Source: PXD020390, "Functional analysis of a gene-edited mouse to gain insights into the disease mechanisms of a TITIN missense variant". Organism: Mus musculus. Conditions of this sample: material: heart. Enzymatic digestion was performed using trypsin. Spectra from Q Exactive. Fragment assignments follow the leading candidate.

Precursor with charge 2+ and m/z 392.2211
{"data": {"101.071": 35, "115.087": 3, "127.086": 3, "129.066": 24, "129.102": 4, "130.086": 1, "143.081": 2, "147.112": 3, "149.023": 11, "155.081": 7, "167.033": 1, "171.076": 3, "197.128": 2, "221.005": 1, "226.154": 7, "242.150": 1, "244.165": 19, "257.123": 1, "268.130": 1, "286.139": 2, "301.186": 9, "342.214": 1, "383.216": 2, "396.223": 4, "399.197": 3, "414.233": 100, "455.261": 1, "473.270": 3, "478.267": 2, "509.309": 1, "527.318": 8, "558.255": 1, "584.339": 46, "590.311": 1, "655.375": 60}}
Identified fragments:
- 147.112: y1
- 244.165: y2
- 455.261: y4
- 655.375: y6
- 242.150: b2
- 129.102: y1-H2O
- 130.086: y1-NH3
- 226.154: y2-H2O
- 101.071: a1
- 301.186: a3
- 383.216: precursor-H2O++
Match: QLSNPPK
Reliability: 98%
Other candidates: none
Modifications: none | Molecular formula: C34H58N10O11 | Calculated monoisotopic mass: 782.4287 Da | Precursor mass error: -1.3 ppm | Explained intensity: 38% | Cleavages seen: 5 of 6 | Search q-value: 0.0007 | Protein match: Pro-epidermal growth factor (Egf, P01132) | Location: 1068-1074